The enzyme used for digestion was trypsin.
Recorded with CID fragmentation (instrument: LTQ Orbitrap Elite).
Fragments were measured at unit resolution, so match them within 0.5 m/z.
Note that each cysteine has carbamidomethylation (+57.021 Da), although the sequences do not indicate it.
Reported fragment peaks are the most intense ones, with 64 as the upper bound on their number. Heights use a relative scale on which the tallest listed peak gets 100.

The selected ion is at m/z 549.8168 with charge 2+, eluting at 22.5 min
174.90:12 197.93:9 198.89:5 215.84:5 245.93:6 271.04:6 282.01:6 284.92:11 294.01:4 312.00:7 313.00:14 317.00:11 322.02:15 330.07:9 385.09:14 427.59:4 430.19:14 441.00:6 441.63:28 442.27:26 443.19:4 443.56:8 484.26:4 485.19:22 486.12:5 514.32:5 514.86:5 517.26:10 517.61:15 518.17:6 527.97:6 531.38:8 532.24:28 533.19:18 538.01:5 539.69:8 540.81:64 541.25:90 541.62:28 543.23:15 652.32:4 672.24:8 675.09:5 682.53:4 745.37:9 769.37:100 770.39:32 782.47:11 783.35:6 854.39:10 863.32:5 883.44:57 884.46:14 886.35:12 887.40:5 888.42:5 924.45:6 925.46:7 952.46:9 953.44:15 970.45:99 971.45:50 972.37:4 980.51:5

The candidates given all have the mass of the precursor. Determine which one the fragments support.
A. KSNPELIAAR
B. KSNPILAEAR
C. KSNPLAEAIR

A - KSNPELIAAR. Matched b and y ions: 17 for A, 15 for B and 14 for C.

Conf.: very high
Assigned peaks: y1 at 174.90, y3 at 317.00, y4 at 430.19, y5 at 543.23, y6 at 672.24, y7 at 769.37, y7++ at 385.09, y8 at 883.44, y8++ at 442.27, y9 at 970.45, b3 at 330.07, b7 at 782.47, b9 at 924.45, y9-H2O at 952.46, y9-NH3 at 953.44, b3-H2O at 312.00, b3-NH3 at 313.00, b6-NH3 at 652.32, precursor-H2O++ at 540.81, y7 isotope at 770.39, b7 isotope at 783.35, y8 isotope at 884.46, y9 isotope at 971.45